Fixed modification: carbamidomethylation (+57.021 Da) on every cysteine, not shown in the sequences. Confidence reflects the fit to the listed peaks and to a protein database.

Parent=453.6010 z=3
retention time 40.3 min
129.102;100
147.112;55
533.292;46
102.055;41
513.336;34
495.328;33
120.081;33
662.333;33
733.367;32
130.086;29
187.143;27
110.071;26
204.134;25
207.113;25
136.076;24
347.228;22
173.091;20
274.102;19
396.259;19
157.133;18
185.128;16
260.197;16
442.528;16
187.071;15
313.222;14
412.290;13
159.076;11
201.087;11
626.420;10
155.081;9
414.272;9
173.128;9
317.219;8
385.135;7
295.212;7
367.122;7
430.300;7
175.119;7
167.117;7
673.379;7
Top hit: KAIVTLAEGESIK
How sure: very strong, 99%
PTMs: none
Backbone bonds with an ion: 9 of 12
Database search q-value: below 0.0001
Protein: Large ribosomal subunit protein uL23 (rplW, A0AA87NTN3)
Peak labels: 102.055 = immonium E, 129.102 = y1-H2O, 130.086 = y1-NH3, 147.112 = y1, 260.197 = y2, 274.102 = internal GES, 295.212 = b3-H2O, 313.222 = b3, 347.228 = y3, 412.290 = b4, 495.328 = b5-H2O, 513.336 = b5, 533.292 = y5, 626.420 = b6, 662.333 = y6, 733.367 = y7

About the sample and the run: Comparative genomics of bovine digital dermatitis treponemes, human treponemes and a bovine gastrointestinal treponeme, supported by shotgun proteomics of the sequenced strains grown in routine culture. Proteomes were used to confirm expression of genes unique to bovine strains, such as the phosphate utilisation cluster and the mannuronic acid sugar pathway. Conditions of this sample: material: cell pellet. Protein digestion was performed with trypsin. Mass spectrometer used: Q Exactive.